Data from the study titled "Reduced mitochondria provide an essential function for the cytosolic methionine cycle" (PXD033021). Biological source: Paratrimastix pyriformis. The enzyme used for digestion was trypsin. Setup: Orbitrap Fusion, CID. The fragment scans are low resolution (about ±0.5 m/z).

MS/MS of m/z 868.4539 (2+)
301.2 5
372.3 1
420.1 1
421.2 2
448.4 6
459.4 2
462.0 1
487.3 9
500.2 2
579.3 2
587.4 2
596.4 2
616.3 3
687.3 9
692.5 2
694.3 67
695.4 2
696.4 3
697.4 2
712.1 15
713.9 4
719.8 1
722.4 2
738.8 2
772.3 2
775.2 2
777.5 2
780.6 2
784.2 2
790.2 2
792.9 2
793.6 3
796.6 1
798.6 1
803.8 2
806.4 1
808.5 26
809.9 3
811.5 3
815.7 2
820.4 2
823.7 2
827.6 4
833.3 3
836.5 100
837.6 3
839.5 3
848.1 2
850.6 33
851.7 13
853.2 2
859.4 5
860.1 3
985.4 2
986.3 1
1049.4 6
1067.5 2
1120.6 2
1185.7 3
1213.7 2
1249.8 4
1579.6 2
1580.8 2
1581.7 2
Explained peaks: 487.3 -> b3 | 687.3 -> b5 | 1049.4 -> y8 | 859.4 -> p-H2O²⁺ | 301.2 -> b1 | 1249.8 -> y10 | 616.3 -> b4 | 1120.6 -> y9 | 784.2 -> b6
Leading candidate: (+229.16)-AADEAPETAGAM(+15.99)K(+229.16)
Estimated confidence: fairly confident, 90%
Modifications: a TMT 6/10/11-plex tag on the N-terminus, oxidation on M12 and a TMT 6/10/11-plex tag on K13
Chemical formula: C67[13C]8H124N16[15N]2O26S
Mass error: +3.9 ppm
Measured neutral mass: 1734.893 Da
Stretches of unproven order: A2-D3, E7-K13